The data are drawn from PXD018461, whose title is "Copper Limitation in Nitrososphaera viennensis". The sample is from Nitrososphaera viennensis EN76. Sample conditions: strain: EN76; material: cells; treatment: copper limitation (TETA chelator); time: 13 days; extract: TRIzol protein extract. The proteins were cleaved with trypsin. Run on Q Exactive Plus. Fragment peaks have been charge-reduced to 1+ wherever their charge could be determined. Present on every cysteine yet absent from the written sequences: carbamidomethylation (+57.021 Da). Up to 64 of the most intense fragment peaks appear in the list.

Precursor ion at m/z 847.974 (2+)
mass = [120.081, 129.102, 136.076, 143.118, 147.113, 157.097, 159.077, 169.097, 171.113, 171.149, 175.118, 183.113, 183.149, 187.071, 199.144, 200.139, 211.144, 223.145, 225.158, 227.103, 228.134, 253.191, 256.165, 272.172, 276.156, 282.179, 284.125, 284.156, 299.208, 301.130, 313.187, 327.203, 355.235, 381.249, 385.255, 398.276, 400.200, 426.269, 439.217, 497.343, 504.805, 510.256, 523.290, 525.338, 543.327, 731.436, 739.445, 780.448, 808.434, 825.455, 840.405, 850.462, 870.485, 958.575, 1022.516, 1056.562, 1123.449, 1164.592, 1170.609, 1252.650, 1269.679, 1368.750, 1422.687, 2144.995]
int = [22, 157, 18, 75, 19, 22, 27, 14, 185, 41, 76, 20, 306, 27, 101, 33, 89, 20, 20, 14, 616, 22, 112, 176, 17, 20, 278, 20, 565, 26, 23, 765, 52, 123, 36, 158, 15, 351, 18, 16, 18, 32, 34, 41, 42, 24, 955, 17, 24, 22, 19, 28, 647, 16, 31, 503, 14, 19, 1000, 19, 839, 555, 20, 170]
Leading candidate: VAGVVVNWMPVSALPR
Confidence: 0.99
PTMs: none; Formula: C78H127N21O19S; Matched intensity: 89%; Backbone bonds with an ion: 12 of 15; From protein: Thiamine thiazole synthase (thi4, A0A060HED3); Protein positions: 142-157; Protein's organism: Nitrososphaera viennensis; Order not fixed by the main ion series: V1-A2, P10-V11, S12-A13
Peak identities: internal-GV-CO = 129.102, a2 = 143.118, internal-GV = 157.097, internal-SA = 159.077, b2 = 171.113, internal-VV-CO = 171.149, y1 = 175.118, internal-LP-CO = 183.149, internal-VV = 199.144, a3 = 200.139, internal-LP = 211.144, b3 = 228.134, internal-GVV = 256.165, y2 = 272.172, internal-ALP = 282.179, a4 = 299.208, internal-NW = 301.130, internal-VVN = 313.187, b4 = 327.203, internal-GVVV = 355.235, y3 = 385.255, a5 = 398.276, internal-VNW = 400.200, b5 = 426.269, a6 = 497.343, b6 = 525.338, y5 = 543.327, y7 = 739.445, b8-NH3 = 808.434, b8 = 825.455, y8 = 870.485, y9 = 1056.562, y10 = 1170.609, y11-NH3 = 1252.650, y11 = 1269.679, y12 = 1368.750